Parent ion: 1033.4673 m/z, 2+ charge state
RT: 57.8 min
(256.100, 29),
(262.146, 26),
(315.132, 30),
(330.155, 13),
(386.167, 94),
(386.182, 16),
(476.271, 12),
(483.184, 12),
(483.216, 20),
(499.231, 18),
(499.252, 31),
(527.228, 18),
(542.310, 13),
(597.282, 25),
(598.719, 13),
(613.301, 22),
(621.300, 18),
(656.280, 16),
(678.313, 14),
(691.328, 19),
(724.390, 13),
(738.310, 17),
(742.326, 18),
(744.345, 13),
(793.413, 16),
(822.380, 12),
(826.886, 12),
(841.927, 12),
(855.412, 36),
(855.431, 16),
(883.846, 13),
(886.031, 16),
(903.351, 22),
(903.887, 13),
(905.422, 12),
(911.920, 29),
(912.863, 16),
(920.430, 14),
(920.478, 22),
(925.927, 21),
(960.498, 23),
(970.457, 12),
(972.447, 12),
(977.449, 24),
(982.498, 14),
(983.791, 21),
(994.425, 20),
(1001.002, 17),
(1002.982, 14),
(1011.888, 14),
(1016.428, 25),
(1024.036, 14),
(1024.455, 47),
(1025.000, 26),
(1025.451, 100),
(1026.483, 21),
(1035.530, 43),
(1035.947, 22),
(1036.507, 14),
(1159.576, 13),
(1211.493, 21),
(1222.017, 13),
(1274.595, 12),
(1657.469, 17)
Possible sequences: no peptide assigned
Precursor neutral mass: 2064.920 Da

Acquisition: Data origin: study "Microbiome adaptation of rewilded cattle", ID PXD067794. Biological source: Bos taurus. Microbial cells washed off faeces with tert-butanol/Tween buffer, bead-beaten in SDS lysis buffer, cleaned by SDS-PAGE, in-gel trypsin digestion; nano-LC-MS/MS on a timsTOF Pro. Recorded for this sample: material: feces; setting: rewilded free-ranging herd, forest and coastal foraging; extract: microbial cell protein, in-gel tryptic digest. Peptides were generated by digestion with trypsin. Acquisition was done on timsTOF Pro.